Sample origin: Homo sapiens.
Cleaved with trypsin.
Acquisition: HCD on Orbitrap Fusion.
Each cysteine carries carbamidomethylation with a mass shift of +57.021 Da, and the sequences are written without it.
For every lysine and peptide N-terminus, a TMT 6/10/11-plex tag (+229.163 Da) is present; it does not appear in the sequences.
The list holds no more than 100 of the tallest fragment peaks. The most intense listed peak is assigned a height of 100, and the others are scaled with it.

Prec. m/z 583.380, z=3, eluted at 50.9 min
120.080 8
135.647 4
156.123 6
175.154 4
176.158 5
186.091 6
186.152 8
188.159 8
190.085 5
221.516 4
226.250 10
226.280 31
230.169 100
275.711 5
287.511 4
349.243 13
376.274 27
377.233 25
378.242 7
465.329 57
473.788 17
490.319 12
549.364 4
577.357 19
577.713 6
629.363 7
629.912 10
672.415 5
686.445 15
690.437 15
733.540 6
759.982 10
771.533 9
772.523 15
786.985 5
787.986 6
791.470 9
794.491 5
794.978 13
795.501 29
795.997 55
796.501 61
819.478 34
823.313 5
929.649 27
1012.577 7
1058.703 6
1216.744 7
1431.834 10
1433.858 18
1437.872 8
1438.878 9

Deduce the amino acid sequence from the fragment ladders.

The precursor, m/z 583.380 with charge state 3+, has neutral mass 1747.118 Da.

In the y series, reading runs from the C-terminus and begins at water plus a proton (19.018):
y1 376.274: +357.256 = K(+229.16)
y2 733.540: +357.266 = K(+229.16)
y4 929.649: +196.109 = possibly P + V (order not shown)
y5 1058.703: +129.054 = E
What is left from the last y ion to MH+: 689.42 = an unassigned stretch

b series (read from the N-terminus; start 1.007, a proton):
b1 377.233: +376.226 = F with the terminal +229.16
b2 490.319: +113.086 = L/I
b3 577.357: +87.038 = S
b4 690.437: +113.080 = L/I
b5 819.478: +129.041 = E

Reading, N- to C-terminus: FLSLE[196.109]KK (unresolved stretches are given as masses). L = Leu or Ile.

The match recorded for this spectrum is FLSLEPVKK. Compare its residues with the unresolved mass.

Gap 196.109 -> PV (196.121)
Its calculated mass is 1747.122 Da, and the precursor gives 1747.118.

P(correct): 0.99
Peak annotations:
- 230.169: whole tag
- 465.329: y4^2
- 819.478: b5
- 929.649: y4
- 376.274: y1
- 377.233: b1
- 577.357: b3
- 690.437: b4
- 686.445: y8^2
- 349.243: a1
- 490.319: b2
- 629.912: y7^2
- 120.080: imm. F
- 733.540: y2
- 1058.703: y5
- 577.713: precursor-NH3^3
- 672.415: b4-H2O
- 549.364: a3